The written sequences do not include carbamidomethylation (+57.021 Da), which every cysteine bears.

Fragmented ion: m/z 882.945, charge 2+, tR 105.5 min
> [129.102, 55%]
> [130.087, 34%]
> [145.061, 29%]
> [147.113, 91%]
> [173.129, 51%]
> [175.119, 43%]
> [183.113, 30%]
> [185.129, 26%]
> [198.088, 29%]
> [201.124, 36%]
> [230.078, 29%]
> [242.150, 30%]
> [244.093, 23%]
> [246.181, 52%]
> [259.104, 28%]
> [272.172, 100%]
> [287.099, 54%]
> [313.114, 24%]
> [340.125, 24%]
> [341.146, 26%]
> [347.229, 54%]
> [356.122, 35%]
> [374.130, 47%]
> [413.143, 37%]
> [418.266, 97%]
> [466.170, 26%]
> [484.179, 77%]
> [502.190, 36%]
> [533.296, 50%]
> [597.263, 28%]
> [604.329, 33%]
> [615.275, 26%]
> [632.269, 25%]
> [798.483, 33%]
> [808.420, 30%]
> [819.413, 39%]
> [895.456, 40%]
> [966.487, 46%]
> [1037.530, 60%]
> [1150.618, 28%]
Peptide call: ISGGGDGALAASGFADATVK [0.99]
Chemical formula: C75H121N21O28 | Calculated mass: 1763.8690 Da | Bond coverage: 12 of 19 | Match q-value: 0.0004 | Protein's organism: Chlamydomonas reinhardtii
Ions assigned: y1-H2O (129.10), y1-NH3 (130.09), int. SG (145.06), y1 (147.11), a2 (173.13), b2-H2O (183.11), int. AL (185.13), b2 (201.12), int. GGD (230.08), int. GAL (242.15), int. DGA (244.09), y2 (246.18), int. SGGG (259.10), int. GGGD (287.10), y3 (347.23), y4 (418.27), y5 (533.30), b8-H2O (597.26), y6 (604.33), b8 (615.28), y8 (808.42), y9 (895.46), y10 (966.49), y11 (1037.53), y12 (1150.62)

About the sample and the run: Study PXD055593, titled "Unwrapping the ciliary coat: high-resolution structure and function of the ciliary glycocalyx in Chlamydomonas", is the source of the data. This one is from Chlamydomonas reinhardtii. Recorded for this sample: strain: M32; genotype: wild type; material: isolated cilia. Protease for the digest: trypsin. Peptides were fragmented with HCD and the spectra were recorded on Q Exactive HF.